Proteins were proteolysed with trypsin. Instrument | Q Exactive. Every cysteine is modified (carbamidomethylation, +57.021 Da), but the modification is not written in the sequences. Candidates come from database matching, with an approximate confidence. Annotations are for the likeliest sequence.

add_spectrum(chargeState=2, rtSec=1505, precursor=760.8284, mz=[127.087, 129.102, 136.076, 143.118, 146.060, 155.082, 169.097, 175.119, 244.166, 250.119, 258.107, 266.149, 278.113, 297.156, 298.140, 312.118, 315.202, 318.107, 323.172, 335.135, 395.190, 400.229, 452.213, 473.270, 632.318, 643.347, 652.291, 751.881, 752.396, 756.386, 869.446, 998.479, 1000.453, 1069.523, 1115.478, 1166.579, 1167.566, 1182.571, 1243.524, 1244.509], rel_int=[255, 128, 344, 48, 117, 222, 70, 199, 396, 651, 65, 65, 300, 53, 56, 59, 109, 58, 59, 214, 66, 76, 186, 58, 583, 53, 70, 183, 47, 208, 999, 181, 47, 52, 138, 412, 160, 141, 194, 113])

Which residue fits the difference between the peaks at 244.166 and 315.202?
Here the gap is 71.036, a match for alanine (A) with its residue mass of 71.037.

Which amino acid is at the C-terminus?
Lysine, written K.

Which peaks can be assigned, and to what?
129.102: y1-H2O | 136.076: Imm-Y | 244.166: y2 | 250.119: a2 | 278.113: b2 | 315.202: y3 | 318.107: b3-NH3 | 335.135: b3 | 473.270: y5 | 756.386: y8 | 1000.453: y10 | 1115.478: y11 | 1243.524: y13

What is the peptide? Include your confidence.
NYGADEDGPESAAPK
How sure: 99%